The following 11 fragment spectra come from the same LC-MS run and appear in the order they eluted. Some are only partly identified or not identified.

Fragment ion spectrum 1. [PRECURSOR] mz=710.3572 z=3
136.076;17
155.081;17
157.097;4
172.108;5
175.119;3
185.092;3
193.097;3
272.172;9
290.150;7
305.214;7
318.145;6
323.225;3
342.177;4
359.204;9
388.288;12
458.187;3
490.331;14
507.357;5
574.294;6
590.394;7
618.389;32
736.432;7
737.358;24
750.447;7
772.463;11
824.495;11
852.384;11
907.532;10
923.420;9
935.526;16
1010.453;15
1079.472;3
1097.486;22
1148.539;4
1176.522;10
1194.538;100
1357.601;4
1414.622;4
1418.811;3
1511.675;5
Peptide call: K[TMTpro]GQPGYPSSADYSQPSR
ID confidence: high, 85%
Also possible: [TMTpro]-KGQPGYPSSADYSQPSR (very low, 10%)
Too few site-determining ions to place the modification firmly.
Backbone bonds with an ion: 13 of 16
Fragment assignments under the best match:
imm(Y) 136.08
int. PG 155.08
int. PS-CO 157.10
y1 175.12
int. PS 185.09
whole tag 305.21
int. PGY 318.15
y3-NH3 342.18
y3 359.20
int. PSSAD 458.19
b2 490.33
y5 574.29
a3 590.39
b3 618.39
y6 737.36
b5 772.46
y7 852.38
a6 907.53
y8 923.42
b6 935.53
y9 1010.45
y10-H2O 1079.47
y10 1097.49
y11-H2O 1176.52
y11 1194.54
y12 1357.60
y13 1414.62
y14 1511.68

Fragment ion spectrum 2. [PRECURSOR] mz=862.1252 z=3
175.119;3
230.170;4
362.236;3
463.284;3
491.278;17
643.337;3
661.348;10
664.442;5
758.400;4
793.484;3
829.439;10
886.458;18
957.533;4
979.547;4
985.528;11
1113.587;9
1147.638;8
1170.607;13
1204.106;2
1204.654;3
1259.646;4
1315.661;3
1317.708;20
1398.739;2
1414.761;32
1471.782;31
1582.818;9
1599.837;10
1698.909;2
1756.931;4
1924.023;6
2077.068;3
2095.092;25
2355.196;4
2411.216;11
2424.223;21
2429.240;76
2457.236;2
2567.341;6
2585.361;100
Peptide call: [TMTpro]-GEP[Oxidation]GPAGVQGPP[Oxidation]GPAGEEGK[TMTpro]R
ID confidence: moderate, 75%
Fragment assignments:
y1 175.12
b1 362.24
a2 463.28
b2 491.28
b4-H2O 643.34
b4 661.35
y3 664.44
b5 758.40
y4 793.48
b6 829.44
b7 886.46
a8 957.53
y6 979.55
b8 985.53
b9 1113.59
y8 1147.64
b10 1170.61
y9 1204.65
y10 1317.71
y11 1414.76
y12 1471.78
y13-NH3 1582.82
y13 1599.84
y14 1698.91
y17 1924.02
y19-NH3 2077.07

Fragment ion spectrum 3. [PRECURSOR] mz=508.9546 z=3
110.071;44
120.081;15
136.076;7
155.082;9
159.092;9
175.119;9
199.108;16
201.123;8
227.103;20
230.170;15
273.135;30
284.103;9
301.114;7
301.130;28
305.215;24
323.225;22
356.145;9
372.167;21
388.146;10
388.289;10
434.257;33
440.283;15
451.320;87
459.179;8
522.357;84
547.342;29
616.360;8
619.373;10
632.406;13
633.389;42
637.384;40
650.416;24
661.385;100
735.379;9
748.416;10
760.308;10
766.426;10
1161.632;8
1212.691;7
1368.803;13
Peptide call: [TMTpro]-ELNPEEGK[TMTpro] as its M+1 isotope
ID confidence: high, 90%
Backbone bonds with an ion: 6 of 7
Fragment assignments:
int. PE-CO 199.11
int. PE 227.10
whole tag 305.22
int. PEE 356.15
b1 434.26
y1 451.32
b2 547.34
y3-H2O 619.37
a3 633.39
y3 637.38
b3 661.39
y4-H2O 748.42
y4 766.43

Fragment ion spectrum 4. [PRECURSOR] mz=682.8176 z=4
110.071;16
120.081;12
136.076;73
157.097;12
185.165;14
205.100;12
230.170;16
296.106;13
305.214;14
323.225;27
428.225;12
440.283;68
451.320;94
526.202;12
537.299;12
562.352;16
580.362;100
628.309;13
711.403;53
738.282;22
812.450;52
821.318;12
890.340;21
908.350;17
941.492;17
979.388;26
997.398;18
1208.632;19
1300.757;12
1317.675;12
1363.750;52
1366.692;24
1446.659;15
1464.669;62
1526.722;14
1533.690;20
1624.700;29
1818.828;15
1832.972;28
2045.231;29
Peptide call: [TMTpro]-TTRS[Phospho]PDTSAYC[Carbamidomethyl]YETMEK[TMTpro]
ID confidence: low, 50%
Also possible: [TMTpro]-TTRSPDTS[Phospho]AYC[Carbamidomethyl]YETMEK[TMTpro] (very low, 20%); [TMTpro]-TTRSPDT[Phospho]SAYC[Carbamidomethyl]YETMEK[TMTpro] (very low, 10%); [TMTpro]-TT[Phospho]RSPDTSAYC[Carbamidomethyl]YETMEK[TMTpro] (very low, 5%)
Too few site-determining ions to place the modification firmly.
Fragment assignments under the best match:
imm(Y) 136.08
whole tag 305.21
y1 451.32
y2-H2O 562.35
y2 580.36
y3 711.40
y4 812.45
y5 941.49
b10-H3PO4 1366.69
b10-H2O 1446.66
b10 1464.67
b11-H3PO4 1526.72
b11 1624.70
b13-H3PO4 1818.83

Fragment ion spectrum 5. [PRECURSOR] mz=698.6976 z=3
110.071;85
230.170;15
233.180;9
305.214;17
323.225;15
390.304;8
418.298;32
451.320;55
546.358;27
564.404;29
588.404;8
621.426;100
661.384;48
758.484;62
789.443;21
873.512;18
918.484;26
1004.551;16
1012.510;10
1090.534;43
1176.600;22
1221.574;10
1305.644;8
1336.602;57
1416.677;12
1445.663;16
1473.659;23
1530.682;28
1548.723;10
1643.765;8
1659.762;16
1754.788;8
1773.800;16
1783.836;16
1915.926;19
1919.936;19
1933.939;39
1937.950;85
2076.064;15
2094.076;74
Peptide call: [TMTpro]-LQDQEGDMDHGLK[TMTpro]
ID confidence: very high, 99%
Backbone bonds with an ion: 11 of 12
Termini: one end was not made by the enzyme
Fragment assignments:
imm(H) 110.07
whole tag 305.21
a1 390.30
b1 418.30
y1 451.32
b2 546.36
y2 564.40
y3 621.43
b3 661.38
y4 758.48
b4 789.44
y5 873.51
b5 918.48
y6 1004.55
b7 1090.53
y8 1176.60
b8 1221.57
y9 1305.64
b9 1336.60
y10-NH3 1416.68
a10 1445.66
b10 1473.66
b11 1530.68
y11 1548.72
b12 1643.77
y12-NH3 1659.76
precursor 2094.08

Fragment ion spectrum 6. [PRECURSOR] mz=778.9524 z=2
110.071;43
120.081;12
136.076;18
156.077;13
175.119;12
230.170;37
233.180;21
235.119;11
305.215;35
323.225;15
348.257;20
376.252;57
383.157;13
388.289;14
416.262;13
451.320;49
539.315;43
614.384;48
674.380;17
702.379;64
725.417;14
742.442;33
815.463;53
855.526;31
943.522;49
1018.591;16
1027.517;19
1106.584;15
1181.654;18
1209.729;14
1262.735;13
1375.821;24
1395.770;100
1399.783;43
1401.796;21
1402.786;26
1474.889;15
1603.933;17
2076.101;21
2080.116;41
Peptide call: [TMTpro]-AYYLQYK[TMTpro]
ID confidence: very high, 99%
Backbone bonds with an ion: 6 of 6
Termini: one end was not made by the enzyme
Fragment assignments:
imm(Y) 136.08
whole tag 305.22
a1 348.26
b1 376.25
y1 451.32
b2 539.32
y2 614.38
a3 674.38
b3 702.38
y3-NH3 725.42
y3 742.44
b4 815.46
y4 855.53
b5 943.52
y5 1018.59
b6 1106.58
y6 1181.65

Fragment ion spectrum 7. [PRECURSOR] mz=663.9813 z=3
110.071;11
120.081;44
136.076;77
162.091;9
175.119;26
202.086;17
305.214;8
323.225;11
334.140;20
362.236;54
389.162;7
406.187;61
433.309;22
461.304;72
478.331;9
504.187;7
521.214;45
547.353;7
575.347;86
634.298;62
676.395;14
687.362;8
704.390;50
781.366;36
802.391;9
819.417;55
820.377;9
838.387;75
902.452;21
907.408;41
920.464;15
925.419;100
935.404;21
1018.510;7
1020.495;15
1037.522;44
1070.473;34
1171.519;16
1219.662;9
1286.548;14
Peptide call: [TMTpro]-GVNEDTYS[Dehydrated]GFLDC[Carbamidomethyl]AR
ID confidence: high, 85%
Backbone bonds with an ion: 13 of 14
Fragment assignments:
imm(F) 120.08
imm(Y) 136.08
y1 175.12
whole tag 305.21
int. TYS[Dehydrated] 334.14
b1 362.24
y3-NH3 389.16
y3 406.19
a2 433.31
b2 461.30
y4-NH3 504.19
y4 521.21
a3 547.35
b3 575.35
y5 634.30
a4 676.40
b4-NH3 687.36
b4 704.39
y6 781.37
b5-NH3 802.39
b5 819.42
y7-H2O 820.38
y7 838.39
b6-H2O 902.45
y8 907.41
b6 920.46
y9 1070.47
y10 1171.52
y11 1286.55

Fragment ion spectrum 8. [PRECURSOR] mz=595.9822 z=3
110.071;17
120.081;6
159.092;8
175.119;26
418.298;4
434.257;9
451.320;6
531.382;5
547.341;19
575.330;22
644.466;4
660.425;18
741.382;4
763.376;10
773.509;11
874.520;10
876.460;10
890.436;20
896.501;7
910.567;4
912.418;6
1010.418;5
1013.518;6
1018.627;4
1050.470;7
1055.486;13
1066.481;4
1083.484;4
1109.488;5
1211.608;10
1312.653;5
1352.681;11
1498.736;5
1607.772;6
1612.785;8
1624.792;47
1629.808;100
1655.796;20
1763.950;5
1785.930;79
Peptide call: [TMTpro]-ELIVDAEDTWIR plus a sodium ion in place of a proton (+21.982 Da), site not determined
ID confidence: high, 90%
Fragment assignments:
imm(W) 159.09
y1 175.12
b1 434.26
b2 547.34
y4 575.33
b3 660.43
y7 890.44
b5 896.50
y8-NH3 1010.42
y9-NH3 1109.49
b8 1211.61
b9 1312.65
y11 1352.68
b10 1498.74
precursor 1785.93

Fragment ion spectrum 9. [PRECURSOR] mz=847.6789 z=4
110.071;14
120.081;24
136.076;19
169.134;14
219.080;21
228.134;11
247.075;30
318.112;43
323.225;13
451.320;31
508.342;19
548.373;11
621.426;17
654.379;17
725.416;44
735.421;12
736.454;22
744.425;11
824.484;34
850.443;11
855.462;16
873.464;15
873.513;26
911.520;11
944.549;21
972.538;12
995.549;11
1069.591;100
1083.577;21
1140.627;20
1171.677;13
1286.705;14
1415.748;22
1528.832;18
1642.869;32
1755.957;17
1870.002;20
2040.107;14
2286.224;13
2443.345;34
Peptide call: [TMTpro]-SVYAVSSNQNTAYN[Deamidated]GTDGLAPVEVEDLLR
ID confidence: low, 60%
Also possible: [TMTpro]-SVYAVSSNQN[Deamidated]TAYNGTDGLAPVEVEDLLR (very low, 15%); [TMTpro]-SVYAVSSN[Deamidated]QNTAYNGTDGLAPVEVEDLLR (very low, 10%)
Fragment assignments under the best match:
imm(Y) 136.08
b3 654.38
b4 725.42
y6 744.43
b5 824.48
y7-H2O 855.46
y7 873.46
b6 911.52
y8 972.54
y9 1069.59
y10 1140.63

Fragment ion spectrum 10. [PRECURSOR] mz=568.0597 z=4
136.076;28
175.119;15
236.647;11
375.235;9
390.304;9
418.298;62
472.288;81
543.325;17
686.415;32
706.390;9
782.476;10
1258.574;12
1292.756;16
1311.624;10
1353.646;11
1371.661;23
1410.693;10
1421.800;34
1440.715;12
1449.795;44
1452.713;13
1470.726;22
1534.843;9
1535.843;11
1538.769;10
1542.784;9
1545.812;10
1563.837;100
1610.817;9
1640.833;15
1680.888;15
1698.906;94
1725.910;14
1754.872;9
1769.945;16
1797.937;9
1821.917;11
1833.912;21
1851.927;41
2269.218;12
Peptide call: [TMTpro]-LPNGLVIASLENYAPLSR plus a calcium ion in place of two protons (+37.947 Da), site not determined
ID confidence: high, 90%
Fragment assignments:
imm(Y) 136.08
y1 175.12
y4^2+ 236.65
y3 375.24
a1 390.30
b1 418.30
y4 472.29
y5 543.33
b4 686.42
y6 706.39
b5-NH3 782.48
y11 1258.57
y12-H2O 1353.65
y12 1371.66
a11 1421.80
b11 1449.80
y13-H2O 1452.71
y13 1470.73
a12 1535.84
b12 1563.84
y15 1640.83
y16 1754.87
a14 1769.95
b14 1797.94
y17-H2O 1833.91
y17 1851.93
precursor 2269.22

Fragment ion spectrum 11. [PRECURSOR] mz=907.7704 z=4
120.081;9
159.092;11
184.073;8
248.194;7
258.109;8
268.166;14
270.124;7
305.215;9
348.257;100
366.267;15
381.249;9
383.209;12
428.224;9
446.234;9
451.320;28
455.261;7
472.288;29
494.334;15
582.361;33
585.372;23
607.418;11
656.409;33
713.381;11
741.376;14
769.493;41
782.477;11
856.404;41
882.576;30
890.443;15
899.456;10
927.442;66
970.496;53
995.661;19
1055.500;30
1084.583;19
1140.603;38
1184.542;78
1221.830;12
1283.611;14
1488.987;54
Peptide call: [TMTpro]-TSTM[Oxidation]DAQEVETIWTILPAVILILIALPSLR
ID confidence: high, 90%
Backbone bonds with an ion: 14 of 29
Termini: one end was not made by the enzyme
Fragment assignments:
imm(W) 159.09
int. QE 258.11
int. PAV 268.17
whole tag 305.22
int. LPAV 381.25
y4-NH3 455.26
y4 472.29
int. PAVIL 494.33
y5 585.37
int. PAVILI 607.42
y6 656.41
a4 713.38
b4 741.38
y7 769.49
b5 856.40
y8 882.58
b6 927.44
y9 995.66
b7 1055.50
b8 1184.54
y11 1221.83
b9 1283.61
y14 1488.99

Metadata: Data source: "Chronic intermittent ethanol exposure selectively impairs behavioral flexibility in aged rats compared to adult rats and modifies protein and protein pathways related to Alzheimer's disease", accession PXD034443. Taxonomy: Rattus norvegicus. Cleavage enzyme: trypsin. Spectrometer: Q Exactive HF.